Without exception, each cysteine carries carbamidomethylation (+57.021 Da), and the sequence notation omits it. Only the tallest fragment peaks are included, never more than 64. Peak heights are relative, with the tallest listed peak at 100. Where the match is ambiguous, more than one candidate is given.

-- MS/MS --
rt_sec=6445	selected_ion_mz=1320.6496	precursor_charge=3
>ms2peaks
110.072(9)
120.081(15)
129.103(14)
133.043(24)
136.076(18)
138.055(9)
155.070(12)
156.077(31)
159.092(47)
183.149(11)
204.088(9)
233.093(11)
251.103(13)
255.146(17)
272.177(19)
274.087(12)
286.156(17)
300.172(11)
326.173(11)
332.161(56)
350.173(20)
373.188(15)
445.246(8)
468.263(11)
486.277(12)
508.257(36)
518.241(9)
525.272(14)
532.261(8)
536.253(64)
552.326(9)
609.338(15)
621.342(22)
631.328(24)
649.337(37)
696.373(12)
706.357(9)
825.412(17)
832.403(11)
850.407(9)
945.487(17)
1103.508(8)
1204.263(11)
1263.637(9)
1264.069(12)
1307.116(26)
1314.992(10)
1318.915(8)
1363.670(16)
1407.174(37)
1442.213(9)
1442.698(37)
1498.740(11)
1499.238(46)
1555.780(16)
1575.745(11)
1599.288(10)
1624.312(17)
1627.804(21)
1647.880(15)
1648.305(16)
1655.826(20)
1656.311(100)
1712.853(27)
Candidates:
1. YSVWIGGSILASLSTFQQM[+15.9949]WISKQEYDESGPSIVH | 95%
Monoisotopic mass: 3958.9088 Da
Error: +4.6 ppm
Matched intensity: 80%
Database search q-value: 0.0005
Neutral mass: 3958.927 Da
Peptide ends: one end was not made by the enzyme
Identified fragments:
m/z 156.077: y1+
m/z 255.146: y2+
m/z 552.326: y5+
m/z 609.338: y6+
m/z 696.373: y7+
m/z 825.412: y8+
m/z 1103.508: y10+
m/z 1575.745: y14+
m/z 1307.116: y22++
m/z 1363.670: y23++
m/z 1407.174: y24++
m/z 1442.698: y25++
m/z 1499.238: y26++
m/z 1555.780: y27++
m/z 1599.288: y28++
m/z 1627.804: y29++
m/z 1656.311: y30++
m/z 1712.853: y31++
m/z 1204.263: y32+++
m/z 251.103: b2+
m/z 350.173: b3+
m/z 536.253: b4+
m/z 649.337: b5+
m/z 706.357: b6+
m/z 850.407: b8+
m/z 233.093: b2-H2O+
m/z 332.161: b3-H2O+
m/z 518.241: b4-H2O+
m/z 631.328: b5-H2O+
m/z 832.403: b8-H2O+
m/z 945.487: b9-H2O+
m/z 1624.312: b28-NH3++
m/z 508.257: a4+
m/z 621.342: a5+
m/z 1314.992: prec-NH3+++
m/z 272.177: int(WI-CO)
m/z 286.156: int(VW)
m/z 300.172: int(WI)
m/z 373.188: int(SVW)
m/z 486.277: int(SVWI)
m/z 110.072: immonium H
m/z 120.081: immonium F
m/z 136.076: immonium Y
m/z 159.092: immonium W

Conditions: This sample is of Homo sapiens origin. Experimental condition: genotype: CPE knockout. The proteins underwent trypsin digestion. The experiment used Orbitrap Exploris 480 as its mass spectrometer.